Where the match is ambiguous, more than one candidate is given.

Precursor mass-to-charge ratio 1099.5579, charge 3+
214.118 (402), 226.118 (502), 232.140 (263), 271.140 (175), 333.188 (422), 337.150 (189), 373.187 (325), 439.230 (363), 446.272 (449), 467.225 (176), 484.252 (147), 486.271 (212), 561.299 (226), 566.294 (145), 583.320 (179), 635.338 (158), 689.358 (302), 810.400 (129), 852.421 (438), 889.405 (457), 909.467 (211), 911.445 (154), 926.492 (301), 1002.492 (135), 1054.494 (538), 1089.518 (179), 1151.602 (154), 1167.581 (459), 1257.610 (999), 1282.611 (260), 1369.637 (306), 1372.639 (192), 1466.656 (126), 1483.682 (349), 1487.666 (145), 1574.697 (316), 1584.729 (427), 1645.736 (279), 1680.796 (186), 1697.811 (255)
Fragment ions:
439.230 → y(3)+ +YTR
889.405 → y(7)+
1002.492 → y(8)+ +I
1089.518 → y(9)+ +S
1257.610 → y(11)+ +PA
1372.639 → y(12)+ +D
1487.666 → y(13)+ +D
1574.697 → y(14)+ +S
1645.736 → y(15)+ +A
810.400 → b(7)-H2O+
911.445 → b(8)-H2O+
Sequences that fit:
1. QISEEQLTINIVGILASDDPASITYADYTR | highly likely, 90%
Modifications: none
Elemental formula: C144H230N36O52
Monoisotopic mass: 3295.6460 Da
Precursor mass error: +1.8 ppm
Bond coverage: 9 of 29
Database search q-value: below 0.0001
Protein match: Methylenetetrahydrofolate dehydrogenase (mtd, Q8KEH0)
Taxon: Chlorobaculum tepidum
Stretches of unproven order: Q1-L15, P20-A21, T24-D27, Y28-R30

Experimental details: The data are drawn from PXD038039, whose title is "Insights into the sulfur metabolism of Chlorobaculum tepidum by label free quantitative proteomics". Species: Chlorobaculum tepidum TLS. Recorded for this sample: material: whole cell lysate; time: 40 hours post incubation. The proteins were cleaved with trypsin. The technique used to fragment the peptides was HCD.